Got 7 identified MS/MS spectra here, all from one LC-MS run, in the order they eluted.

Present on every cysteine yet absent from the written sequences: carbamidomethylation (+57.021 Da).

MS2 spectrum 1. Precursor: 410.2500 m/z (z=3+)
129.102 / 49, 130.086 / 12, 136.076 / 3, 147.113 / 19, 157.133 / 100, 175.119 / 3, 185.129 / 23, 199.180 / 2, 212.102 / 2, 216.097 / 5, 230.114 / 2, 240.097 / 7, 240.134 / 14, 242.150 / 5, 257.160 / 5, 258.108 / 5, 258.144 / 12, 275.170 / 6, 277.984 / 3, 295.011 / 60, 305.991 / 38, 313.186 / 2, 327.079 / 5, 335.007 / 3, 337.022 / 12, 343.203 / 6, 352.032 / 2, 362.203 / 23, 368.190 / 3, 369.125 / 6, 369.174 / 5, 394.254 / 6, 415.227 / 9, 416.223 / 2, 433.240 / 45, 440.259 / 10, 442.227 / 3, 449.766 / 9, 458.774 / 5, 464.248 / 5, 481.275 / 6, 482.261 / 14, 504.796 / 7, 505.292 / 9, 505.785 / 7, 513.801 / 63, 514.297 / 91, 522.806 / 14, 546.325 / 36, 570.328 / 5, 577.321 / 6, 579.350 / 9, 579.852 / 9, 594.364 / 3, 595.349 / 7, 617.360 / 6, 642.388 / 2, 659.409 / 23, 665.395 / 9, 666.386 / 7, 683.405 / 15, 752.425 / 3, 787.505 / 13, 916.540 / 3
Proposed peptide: ALQEKLLASQK
Assignment confidence: 0.90
Calculated monoisotopic mass: 1227.7187 Da
Precursor mass error: +7.7 ppm
Intensity explained: 72%
Cleavages seen: 10 of 10
Neutral mass: 1227.728 Da
Stretches of unproven order: none
Explained peaks: 157.13 a2, 514.30 y9-NH3++, 513.80 y9-H2O++, 129.10 y1-H2O, 433.24 y4, 546.33 y5, 185.13 b2, 659.41 y6, 362.20 y3, 147.11 y1, 683.41 b6, 522.81 y9++, 787.51 y7, 258.14 y2-NH3, 130.09 y1-NH3, 415.23 y4-H2O, 579.85 y10++ M+1, 579.35 y10++, 665.40 b6-H2O, 449.77 y8-H2O++, 240.10 internal QE-H2O, 666.39 b6-NH3, 275.17 y2, 394.25 y7++, 242.15 internal LQ, 458.77 y8++, 570.33 b5, 257.16 y2-H2O, 258.11 internal QE, 216.10 internal SQ, 442.23 b4, 916.54 y8, 642.39 y6-NH3, 313.19 b3, 230.11 internal QE-CO

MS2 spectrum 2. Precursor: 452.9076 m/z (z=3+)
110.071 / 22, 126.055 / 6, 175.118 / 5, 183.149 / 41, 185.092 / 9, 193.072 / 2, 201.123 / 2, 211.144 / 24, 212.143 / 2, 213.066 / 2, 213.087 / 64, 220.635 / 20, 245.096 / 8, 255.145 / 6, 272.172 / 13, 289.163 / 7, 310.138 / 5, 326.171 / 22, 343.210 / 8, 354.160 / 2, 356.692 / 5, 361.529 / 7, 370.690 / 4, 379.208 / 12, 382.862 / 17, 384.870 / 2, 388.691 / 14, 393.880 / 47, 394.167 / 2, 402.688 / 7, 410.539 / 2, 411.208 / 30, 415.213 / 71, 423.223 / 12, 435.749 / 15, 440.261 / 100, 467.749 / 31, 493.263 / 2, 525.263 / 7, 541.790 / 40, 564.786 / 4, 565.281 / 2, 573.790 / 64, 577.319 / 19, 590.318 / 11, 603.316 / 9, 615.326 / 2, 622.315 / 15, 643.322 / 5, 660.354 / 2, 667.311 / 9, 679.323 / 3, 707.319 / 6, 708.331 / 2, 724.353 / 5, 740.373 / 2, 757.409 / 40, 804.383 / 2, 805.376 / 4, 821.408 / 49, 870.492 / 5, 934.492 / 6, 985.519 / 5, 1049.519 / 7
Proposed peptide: IPPDLPM[Oxidation]HPAPR
Assignment confidence: 0.99
Calculated monoisotopic mass: 1355.7020 Da
Precursor mass error: -0.8 ppm
Intensity explained: 86%
Cleavages seen: 11 of 11
Neutral mass: 1355.701 Da
Stretches of unproven order: none
Explained peaks: 440.26 y4, 415.21 y11+++, 213.09 internal PD, 573.79 y10++, 821.41 y7, 183.15 a2, 757.41 y7-CH4SO, 541.79 y10-CH4SO++, 467.75 y8++, 411.21 y7++, 211.14 b2, 110.07 immonium H, 326.17 internal PDL, 220.64 y4++, 577.32 y5, 382.86 y10+++, 435.75 y8-CH4SO++, 622.32 y11++, 272.17 y2, 379.21 y7-CH4SO++, 423.22 b4, 590.32 y11-CH4SO++, 185.09 internal PD-CO, 667.31 internal PPDLPM[Oxidation], 343.21 y3, 245.10 internal PM[Oxidation], 525.26 y9++, 289.16 y5++, 1049.52 y9, 707.32 internal PDLPM[Oxidation]H, 934.49 y8, 255.15 y2-NH3, 310.14 internal PPD, 870.49 y8-CH4SO, 175.12 y1, 985.52 y9-CH4SO, 724.35 y6, 564.79 y10-H2O++, 493.26 y9-CH4SO++, 804.38 y7-NH3, 565.28 y10-NH3++, 660.35 y6-CH4SO

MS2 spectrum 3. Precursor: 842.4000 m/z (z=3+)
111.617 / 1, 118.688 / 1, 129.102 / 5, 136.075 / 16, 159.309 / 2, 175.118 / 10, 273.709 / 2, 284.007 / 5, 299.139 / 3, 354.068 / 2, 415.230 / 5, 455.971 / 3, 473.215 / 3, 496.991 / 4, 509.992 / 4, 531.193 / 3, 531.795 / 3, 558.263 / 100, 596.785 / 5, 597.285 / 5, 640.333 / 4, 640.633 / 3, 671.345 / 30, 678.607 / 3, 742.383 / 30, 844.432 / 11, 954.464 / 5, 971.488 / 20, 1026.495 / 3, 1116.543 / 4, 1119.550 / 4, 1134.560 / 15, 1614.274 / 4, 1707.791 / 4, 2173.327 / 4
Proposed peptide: NAKTPQQEETTYYQTALPGNDR
Assignment confidence: 0.90
Calculated monoisotopic mass: 2524.1830 Da
Precursor mass error: -1.9 ppm
Intensity explained: 74%
Cleavages seen: 9 of 21
Neutral mass: 2524.178 Da
Stretches of unproven order: N1-T4, P5-Q6, Q7-E9, T10-Y12, Q14-T15, P18-D21
Explained peaks: 558.26 y5, 742.38 y7, 671.35 y6, 971.49 y9, 136.08 immonium Y, 1134.56 y10, 175.12 y1, 415.23 b4, 954.46 y9-NH3, 1116.54 y10-H2O, 640.33 b6, 1026.50 b9

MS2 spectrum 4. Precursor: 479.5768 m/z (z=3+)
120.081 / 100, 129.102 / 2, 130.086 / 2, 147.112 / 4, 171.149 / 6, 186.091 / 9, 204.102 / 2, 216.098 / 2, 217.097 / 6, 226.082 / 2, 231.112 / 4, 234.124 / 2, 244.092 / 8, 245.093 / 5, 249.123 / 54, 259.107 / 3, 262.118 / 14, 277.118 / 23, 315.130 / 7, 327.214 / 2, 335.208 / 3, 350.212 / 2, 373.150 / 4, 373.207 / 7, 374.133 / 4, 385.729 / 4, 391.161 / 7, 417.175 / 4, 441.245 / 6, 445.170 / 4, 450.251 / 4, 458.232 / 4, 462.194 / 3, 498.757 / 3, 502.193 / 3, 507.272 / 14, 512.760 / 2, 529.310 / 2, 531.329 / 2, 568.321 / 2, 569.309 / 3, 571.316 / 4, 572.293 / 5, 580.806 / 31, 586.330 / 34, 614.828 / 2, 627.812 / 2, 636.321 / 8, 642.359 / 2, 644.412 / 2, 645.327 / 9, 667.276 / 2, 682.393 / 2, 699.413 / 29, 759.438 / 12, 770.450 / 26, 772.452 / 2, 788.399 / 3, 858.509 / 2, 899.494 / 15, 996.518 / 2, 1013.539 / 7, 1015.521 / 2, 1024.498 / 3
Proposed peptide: FEFNQ[Deamidated]ALGRPEK
Assignment confidence: 0.99
Calculated monoisotopic mass: 1435.7096 Da
Precursor mass error: -0.7 ppm
Intensity explained: 82%
Cleavages seen: 10 of 11
Neutral mass: 1435.709 Da
Stretches of unproven order: P10-E11
Explained peaks: 120.08 immonium F, 249.12 a2, 586.33 y5, 580.81 y10++, 699.41 y6, 770.45 y7, 277.12 b2, 899.49 y8, 507.27 y9++, 262.12 internal FN, 645.33 y11++, 636.32 y11-H2O++, 244.09 internal NQ[Deamidated], 391.16 internal EFN, 315.13 internal NQ[Deamidated]A, 373.21 y3, 1013.54 y9, 441.25 y8-H2O++, 373.15 internal EFN-H2O, 385.73 y7++, 450.25 y8++, 147.11 y1, 462.19 internal FNQ[Deamidated]A, 498.76 y9-NH3++, 569.31 y5-NH3, 259.11 b2-H2O, 568.32 y5-H2O, 130.09 y1-NH3, 682.39 y6-NH3, 216.10 internal NQ[Deamidated]-CO, 327.21 internal LGR, 667.28 b5, 996.52 y9-NH3, 129.10 y1-H2O, 234.12 internal FN-CO, 350.21 y6++, 529.31 y4

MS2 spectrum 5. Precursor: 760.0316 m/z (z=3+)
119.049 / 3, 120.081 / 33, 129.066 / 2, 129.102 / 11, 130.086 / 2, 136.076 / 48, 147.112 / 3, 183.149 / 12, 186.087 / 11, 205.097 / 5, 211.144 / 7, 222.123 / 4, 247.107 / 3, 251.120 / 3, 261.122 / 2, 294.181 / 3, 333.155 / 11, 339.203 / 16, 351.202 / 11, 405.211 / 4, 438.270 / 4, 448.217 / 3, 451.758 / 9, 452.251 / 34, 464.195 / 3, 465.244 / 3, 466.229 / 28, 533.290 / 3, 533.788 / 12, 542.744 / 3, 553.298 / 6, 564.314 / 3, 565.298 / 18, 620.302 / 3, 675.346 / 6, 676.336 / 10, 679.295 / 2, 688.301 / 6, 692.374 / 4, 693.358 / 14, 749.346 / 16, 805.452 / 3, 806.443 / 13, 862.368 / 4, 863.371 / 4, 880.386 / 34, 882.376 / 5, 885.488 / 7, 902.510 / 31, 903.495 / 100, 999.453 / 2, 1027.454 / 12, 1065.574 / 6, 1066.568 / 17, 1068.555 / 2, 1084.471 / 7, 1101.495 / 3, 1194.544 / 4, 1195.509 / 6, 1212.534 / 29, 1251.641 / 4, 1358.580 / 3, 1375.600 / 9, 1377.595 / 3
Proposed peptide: KFENTEMFGQYPLQVN[Deamidated]GFK
Assignment confidence: 0.98
Calculated monoisotopic mass: 2277.0776 Da
Precursor mass error: -2.0 ppm
Intensity explained: 84%
Cleavages seen: 15 of 18
Neutral mass: 2277.073 Da
Stretches of unproven order: K1-E3, N4-T5
Explained peaks: 903.50 y8, 136.08 immonium Y, 880.39 b7, 452.25 y8++, 120.08 immonium F, 1212.53 b10, 466.23 y4, 565.30 y5, 1066.57 y9, 339.20 internal PLQ, 749.35 b6, 693.36 y6, 806.44 y7, 533.79 y9++, 183.15 internal PL-CO, 1027.45 b8, 351.20 y3, 186.09 internal GQ, 333.16 internal FGQ, 129.10 y1-H2O, 676.34 y6-NH3, 1375.60 b11, 211.14 internal PL, 1084.47 b9, 688.30 b11++, 553.30 internal PLQVN[Deamidated], 1195.51 b10-NH3, 205.10 internal FG, 863.37 b7-NH3, 438.27 internal PLQV, 862.37 b7-H2O, 405.21 b3, 1251.64 y11, 147.11 y1, 294.18 y2, 1358.58 b11-NH3, 448.22 y4-H2O, 542.74 b9++, 464.20 internal MFGQ, 620.30 b5, 130.09 y1-NH3, 261.12 internal YP, 999.45 a8, 679.30 b11-H2O++

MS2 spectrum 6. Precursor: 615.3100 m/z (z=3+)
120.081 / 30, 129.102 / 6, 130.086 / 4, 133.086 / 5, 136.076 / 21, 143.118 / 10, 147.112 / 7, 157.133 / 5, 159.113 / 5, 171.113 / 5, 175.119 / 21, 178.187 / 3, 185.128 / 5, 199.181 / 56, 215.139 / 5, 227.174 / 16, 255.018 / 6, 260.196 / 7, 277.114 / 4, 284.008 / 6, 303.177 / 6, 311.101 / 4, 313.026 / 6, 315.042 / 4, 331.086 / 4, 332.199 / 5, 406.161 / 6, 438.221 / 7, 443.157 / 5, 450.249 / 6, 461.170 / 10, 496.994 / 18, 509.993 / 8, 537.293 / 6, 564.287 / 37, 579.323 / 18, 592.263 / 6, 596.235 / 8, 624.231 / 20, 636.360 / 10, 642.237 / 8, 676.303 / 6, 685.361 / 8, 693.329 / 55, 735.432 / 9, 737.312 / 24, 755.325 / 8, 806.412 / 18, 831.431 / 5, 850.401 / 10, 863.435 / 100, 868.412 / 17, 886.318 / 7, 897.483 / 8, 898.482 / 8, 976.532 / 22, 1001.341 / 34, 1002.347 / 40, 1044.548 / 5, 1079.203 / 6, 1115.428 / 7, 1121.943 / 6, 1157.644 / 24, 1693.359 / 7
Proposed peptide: ETTM[Oxidation]YLIIGLENFQR
Assignment confidence: 0.90
Calculated monoisotopic mass: 1842.9186 Da
Precursor mass error: -5.6 ppm
Intensity explained: 56%
Cleavages seen: 10 of 14
Neutral mass: 1842.908 Da
Stretches of unproven order: E1-Y5
Explained peaks: 863.44 y7, 199.18 internal LI-CO, 693.33 y5, 564.29 y4, 120.08 immonium F, 737.31 b6-H2O, 175.12 y1, 136.08 immonium Y, 624.23 b5-H2O, 806.41 y6, 868.41 b7, 227.17 internal LI, 143.12 internal IG-CO, 850.40 b7-H2O, 461.17 b4-H2O, 642.24 b5, 755.33 b6, 676.30 y5-NH3, 450.25 y3, 303.18 y2, 171.11 internal IG

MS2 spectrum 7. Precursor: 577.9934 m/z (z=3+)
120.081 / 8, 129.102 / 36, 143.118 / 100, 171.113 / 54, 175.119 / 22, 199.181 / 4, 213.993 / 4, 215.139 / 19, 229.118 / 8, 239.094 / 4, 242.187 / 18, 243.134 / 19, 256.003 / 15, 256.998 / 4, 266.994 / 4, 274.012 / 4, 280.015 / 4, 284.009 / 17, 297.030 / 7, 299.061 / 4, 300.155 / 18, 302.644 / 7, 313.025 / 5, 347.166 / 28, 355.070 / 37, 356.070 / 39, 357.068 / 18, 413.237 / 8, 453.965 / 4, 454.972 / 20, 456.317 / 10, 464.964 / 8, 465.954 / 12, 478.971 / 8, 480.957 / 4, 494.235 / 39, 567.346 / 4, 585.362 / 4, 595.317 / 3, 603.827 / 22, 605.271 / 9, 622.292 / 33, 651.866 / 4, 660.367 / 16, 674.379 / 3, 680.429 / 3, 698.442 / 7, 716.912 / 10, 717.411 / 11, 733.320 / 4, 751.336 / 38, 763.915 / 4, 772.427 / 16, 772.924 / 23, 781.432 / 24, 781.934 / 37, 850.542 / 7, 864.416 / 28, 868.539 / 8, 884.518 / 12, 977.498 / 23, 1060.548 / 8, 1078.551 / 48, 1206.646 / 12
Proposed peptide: [Acetyl]-KIIEKTLLEQFGDR
Assignment confidence: 0.90
Competing matches: [Acetyl]-KIEIKTLLEQFGDR (0.05)
Calculated monoisotopic mass: 1730.9567 Da
Precursor mass error: +1.0 ppm
Intensity explained: 62%
Cleavages seen: 10 of 13
Neutral mass: 1730.958 Da
Stretches of unproven order: I2-E4, G12-D13
Explained peaks for the leading candidate: 143.12 a1, 171.11 b1, 1078.55 y9, 494.24 y4, 751.34 y6, 781.93 y13++ M+1, 622.29 y5, 864.42 y7, 347.17 y3, 781.43 y13++, 772.92 y13-NH3++, 977.50 y8, 603.83 y10++, 175.12 y1, 243.13 internal IE, 215.14 internal TL, 772.43 y13-H2O++, 1206.65 y10, 456.32 internal KTLL, 605.27 y5-NH3, 120.08 immonium F, 1060.55 y9-H2O, 850.54 b7-H2O, 302.64 y5-H2O++, 733.32 y6-H2O, 595.32 y10-NH3++

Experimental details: Sample organism: Homo sapiens. Protein cleavage by trypsin. How were the ions fragmented? By HCD.